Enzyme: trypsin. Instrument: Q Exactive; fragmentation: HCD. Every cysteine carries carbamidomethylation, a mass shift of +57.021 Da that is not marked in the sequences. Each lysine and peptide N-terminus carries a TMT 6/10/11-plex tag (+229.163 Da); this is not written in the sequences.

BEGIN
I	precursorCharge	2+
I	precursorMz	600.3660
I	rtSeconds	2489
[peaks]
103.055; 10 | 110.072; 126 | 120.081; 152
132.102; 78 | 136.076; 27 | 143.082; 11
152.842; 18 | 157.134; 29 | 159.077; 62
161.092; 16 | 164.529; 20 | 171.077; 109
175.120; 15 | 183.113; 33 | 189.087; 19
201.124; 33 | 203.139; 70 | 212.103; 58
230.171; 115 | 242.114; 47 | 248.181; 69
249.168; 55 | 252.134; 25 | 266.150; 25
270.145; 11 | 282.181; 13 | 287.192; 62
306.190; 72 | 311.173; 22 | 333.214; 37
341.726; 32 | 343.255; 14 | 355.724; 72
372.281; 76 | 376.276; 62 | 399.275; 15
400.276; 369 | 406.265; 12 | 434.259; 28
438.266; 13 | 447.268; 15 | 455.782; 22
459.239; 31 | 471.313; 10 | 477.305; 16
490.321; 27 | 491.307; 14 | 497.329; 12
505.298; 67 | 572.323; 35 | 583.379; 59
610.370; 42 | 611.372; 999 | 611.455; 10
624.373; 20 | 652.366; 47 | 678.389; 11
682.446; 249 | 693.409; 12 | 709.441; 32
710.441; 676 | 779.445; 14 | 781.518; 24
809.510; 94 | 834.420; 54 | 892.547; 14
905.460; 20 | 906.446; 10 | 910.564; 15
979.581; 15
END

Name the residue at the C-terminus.
L/I = leucine or isoleucine.

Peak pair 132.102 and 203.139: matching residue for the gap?
Gap: 71.037 | Match: alanine (A) | Residue mass: 71.037

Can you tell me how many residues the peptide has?
It has 10 residues.

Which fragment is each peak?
{"132.102": "y1 +I", "203.139": "y2 +A", "287.192": "b1 +G", "400.276": "b2 +L", "497.329": "b3 +P", "611.372": "b4 +N", "710.441": "b5 +V", "809.510": "b6 +V", "910.564": "b7 +T", "693.409": "b5-NH3", "892.547": "b7-H2O", "979.581": "b8-H2O", "372.281": "a2", "583.379": "a4", "682.446": "a5", "781.518": "a6", "159.077": "internal SA", "161.092": "internal TS-CO", "171.077": "internal TS-H2O", "183.113": "internal VT-H2O", "189.087": "internal TS", "201.124": "internal VT", "212.103": "internal PN", "311.173": "internal PNV", "230.171": "cleaved tag"}

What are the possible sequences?
GLPNVVTSAI (99%)

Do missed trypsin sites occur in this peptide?
No site was missed.

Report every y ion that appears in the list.
y1 and y2.